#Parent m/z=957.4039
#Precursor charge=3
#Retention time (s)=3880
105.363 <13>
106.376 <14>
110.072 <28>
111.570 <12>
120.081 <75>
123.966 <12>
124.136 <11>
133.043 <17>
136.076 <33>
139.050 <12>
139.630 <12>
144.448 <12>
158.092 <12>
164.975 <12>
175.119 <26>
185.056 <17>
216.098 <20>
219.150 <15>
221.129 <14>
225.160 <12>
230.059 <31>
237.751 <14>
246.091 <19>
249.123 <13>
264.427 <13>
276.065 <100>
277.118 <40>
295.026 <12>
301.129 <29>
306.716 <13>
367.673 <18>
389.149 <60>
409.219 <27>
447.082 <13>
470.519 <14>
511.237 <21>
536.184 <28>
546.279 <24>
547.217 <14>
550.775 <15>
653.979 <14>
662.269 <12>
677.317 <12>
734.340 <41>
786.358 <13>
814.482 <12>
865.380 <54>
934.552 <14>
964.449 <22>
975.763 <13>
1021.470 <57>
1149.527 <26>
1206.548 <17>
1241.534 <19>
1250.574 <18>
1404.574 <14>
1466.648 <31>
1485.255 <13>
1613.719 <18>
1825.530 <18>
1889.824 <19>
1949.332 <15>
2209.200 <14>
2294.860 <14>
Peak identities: 175.119 is y1, 409.219 is y3, 546.279 is y4, 677.317 is y5, 734.340 is y6, 367.673 is y6²⁺, 865.380 is y7, 964.449 is y8, 1021.470 is y9, 511.237 is y9²⁺, 1149.527 is y10, 1250.574 is y11, 1466.648 is y13, 1613.719 is y14, 1889.824 is y16, 1241.534 is y21²⁺, 276.065 is b2, 389.149 is b3, 536.184 is b4, 1404.574 is b11, 158.092 is y1-NH3, 133.043 is a1, 216.098 is internal-TN, 221.129 is internal-FT-CO, 246.091 is internal-NM, 249.123 is internal-FT, 277.118 is internal-FE, 301.129 is internal-HY, 110.072 is imm(H), 120.081 is imm(F), 136.076 is imm(Y)
Best match: C[Carbamidomethyl]DLM[Oxidation]TNMVFEFTDTQGVMGMHYAR [85%]; else C[Carbamidomethyl]DLMTNM[Oxidation]VFEFTDTQGVMGMHYAR [15%]
Molecular formula: C121H184N32O39S5
Precursor mass error: -3.6 ppm
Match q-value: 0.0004
Organism: Escherichia coli
Observed mass: 2869.190 Da
Stretches of unproven order: C1-D2, T5-V8, F9-E10, T12-D13, Y22-A23

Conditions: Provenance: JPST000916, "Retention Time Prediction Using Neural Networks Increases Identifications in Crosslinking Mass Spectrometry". Sample: Escherichia coli. Experimental condition: strain: K-12 BW25113; material: cell lysate (soluble high molecular weight proteome); treatment: crosslinked with disuccinimidyl suberate; extract: SEC fractions pooled, SCX and hSAX fractionation; fraction: SCX 18, hSAX 10. The protein sample was treated with trypsin for digestion. Instrument = Q Exactive.